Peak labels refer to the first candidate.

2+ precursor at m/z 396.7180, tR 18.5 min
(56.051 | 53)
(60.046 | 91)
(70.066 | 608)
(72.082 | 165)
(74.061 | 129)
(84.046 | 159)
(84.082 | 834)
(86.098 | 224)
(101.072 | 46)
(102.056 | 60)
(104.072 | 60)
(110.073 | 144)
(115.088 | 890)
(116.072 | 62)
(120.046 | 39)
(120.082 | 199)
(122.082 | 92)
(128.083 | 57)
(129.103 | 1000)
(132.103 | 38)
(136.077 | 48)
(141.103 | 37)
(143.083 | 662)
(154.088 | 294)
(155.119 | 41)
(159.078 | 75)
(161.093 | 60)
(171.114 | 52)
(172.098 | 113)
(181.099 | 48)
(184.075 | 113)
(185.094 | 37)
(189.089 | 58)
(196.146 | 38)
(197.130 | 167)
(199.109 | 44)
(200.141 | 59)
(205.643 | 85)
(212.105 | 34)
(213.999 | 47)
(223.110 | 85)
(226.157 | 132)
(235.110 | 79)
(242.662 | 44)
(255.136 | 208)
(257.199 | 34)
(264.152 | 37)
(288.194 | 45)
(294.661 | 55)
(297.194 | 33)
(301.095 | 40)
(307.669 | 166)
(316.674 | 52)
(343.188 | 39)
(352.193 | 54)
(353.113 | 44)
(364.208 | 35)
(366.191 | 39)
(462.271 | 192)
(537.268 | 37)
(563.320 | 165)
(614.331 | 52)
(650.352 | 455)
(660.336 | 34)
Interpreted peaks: y1 +L at 132.103, y4 +SRS at 462.271, y5 +T at 563.320, y6 +S at 650.352, b2 +AA at 143.083, y6-H2O++ at 316.674, y7-H2O++ at 352.193, b3-H2O at 212.105, a2 at 115.088, imm. S at 60.046, imm. T at 74.061, imm. L/I at 86.098
Proposed peptides:
- AASTSRSL, 0.99
Mods: none
Formula: C31H57N11O13
Bonds covered: 4 of 7
Protein match: Synaptosomal-associated protein 29 (SNAP29, O95721)
Species: Homo sapiens
Order not shown by the fragments: S5-S7

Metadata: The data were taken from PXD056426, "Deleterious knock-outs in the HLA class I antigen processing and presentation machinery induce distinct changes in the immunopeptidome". Sample species: Homo sapiens. Sample conditions: strain: HAP1; material: cultured cells; extract: HLA class I immunopeptides (W6/32 immunoprecipitation). No digest: the peptides were measured without adding a protease. Run on Q Exactive HF, fragmented with HCD.